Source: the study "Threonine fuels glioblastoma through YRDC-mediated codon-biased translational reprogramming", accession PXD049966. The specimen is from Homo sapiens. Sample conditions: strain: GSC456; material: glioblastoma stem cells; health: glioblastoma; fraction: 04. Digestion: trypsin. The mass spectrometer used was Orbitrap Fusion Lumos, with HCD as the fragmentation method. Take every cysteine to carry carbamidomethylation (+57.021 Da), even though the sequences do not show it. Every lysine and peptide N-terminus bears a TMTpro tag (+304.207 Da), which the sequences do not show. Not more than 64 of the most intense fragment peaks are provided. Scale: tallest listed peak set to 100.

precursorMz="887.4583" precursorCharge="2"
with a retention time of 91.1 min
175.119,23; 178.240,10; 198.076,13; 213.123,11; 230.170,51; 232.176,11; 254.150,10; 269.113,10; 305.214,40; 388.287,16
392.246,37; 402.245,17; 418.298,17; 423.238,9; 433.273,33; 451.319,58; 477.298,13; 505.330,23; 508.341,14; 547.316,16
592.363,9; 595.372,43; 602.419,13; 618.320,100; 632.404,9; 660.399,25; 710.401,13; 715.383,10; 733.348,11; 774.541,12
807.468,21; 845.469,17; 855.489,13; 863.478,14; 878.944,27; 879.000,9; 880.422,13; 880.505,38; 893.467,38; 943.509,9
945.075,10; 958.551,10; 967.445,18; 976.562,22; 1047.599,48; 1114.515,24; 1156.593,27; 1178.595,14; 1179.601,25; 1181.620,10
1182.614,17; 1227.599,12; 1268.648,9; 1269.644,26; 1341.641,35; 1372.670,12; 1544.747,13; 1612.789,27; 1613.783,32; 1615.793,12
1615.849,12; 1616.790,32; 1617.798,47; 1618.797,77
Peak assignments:
* 175.12 = y1+
* 402.25 = y3+
* 618.32 = y5+
* 733.35 = y6+
* 880.42 = y7+
* 967.45 = y8+
* 1114.52 = y9+
* 1227.60 = y10+
* 1341.64 = y11+
* 433.27 = b1+
* 547.32 = b2+
* 660.40 = b3+
* 807.47 = b4+
* 1156.59 = b7+
* 1372.67 = b9+
* 632.40 = a3+
* 878.94 = parent-NH3++
* 305.21 = cleaved tag
Proposed peptide: QNLFSFDSEVQR
Confidence: 0.99
Modifications: only the fixed ones; Calculated monoisotopic mass: 1772.9018 Da; Explained intensity: 32%; Cleavages seen: 9 of 11; Protein match: Dedicator of cytokinesis protein 11 (DOCK11, Q5JSL3); Position in protein: 335-346; Measured neutral mass: 1772.902 Da